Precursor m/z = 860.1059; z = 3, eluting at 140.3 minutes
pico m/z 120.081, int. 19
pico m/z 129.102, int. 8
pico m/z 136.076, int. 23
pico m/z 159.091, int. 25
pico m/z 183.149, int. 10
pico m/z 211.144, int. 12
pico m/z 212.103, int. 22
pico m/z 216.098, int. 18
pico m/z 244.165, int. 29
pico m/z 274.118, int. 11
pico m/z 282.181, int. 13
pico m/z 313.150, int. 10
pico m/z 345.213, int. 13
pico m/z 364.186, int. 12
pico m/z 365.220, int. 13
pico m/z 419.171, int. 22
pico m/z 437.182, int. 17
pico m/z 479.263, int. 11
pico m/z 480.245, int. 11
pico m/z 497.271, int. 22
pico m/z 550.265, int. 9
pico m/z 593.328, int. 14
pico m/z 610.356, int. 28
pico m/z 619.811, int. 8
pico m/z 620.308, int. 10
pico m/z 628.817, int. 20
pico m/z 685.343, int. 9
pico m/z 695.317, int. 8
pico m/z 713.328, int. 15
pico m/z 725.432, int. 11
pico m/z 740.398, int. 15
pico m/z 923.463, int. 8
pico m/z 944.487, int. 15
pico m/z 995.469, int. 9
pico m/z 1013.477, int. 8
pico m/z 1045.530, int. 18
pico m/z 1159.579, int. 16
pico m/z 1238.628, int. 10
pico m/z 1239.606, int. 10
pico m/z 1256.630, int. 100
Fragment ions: y2 (244.165), y3 (345.213), y5 (593.328), y6 (740.398), y8 (944.487), y9 (1045.530), y10 (1159.579), y11 (1256.630), y11^2 (628.817), b2 (274.118), b3 (437.182), b4 (550.265), b5 (713.328), b7 (923.463), y1-H2O (129.102), y11-H2O (1238.628), y11-NH3 (1239.606), y11-H2O^2 (619.811), y11-NH3^2 (620.308), b3-H2O (419.171), b5-H2O (695.317), internal PL-CO (183.149), internal PL (211.144), internal PN (212.103), internal TN (216.098), internal PLA (282.181), internal PNT (313.150), internal SYL (364.186), internal PLATN (497.271), internal PLATNI (610.356), Imm-F (120.081), Imm-Y (136.076), Imm-W (159.091)
Proposed peptides:
- WSYLYPLATNIPNTGFFTFTPK [99%]
Chemical formula: C127H176N26O32; Monoisotopic mass: 2577.2944 Da; Precursor error: +0.6 ppm; Share of listed intensity explained: 89%; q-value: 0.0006; Source protein: Sushi domain-containing protein 2 (Susd2, Q9DBX3); Protein positions: 211-232; Order not shown by the fragments: W1-S2, P6-L7, A8-I11, G15-F16, T18-F19, P21-K22

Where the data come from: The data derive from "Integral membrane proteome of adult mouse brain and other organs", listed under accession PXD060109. Organism of origin: Mus musculus. Experimental condition: genotype: wild type; material: spleen; extract: integral membrane fraction (carbonate-extracted); time: adult. The proteins were cleaved with trypsin.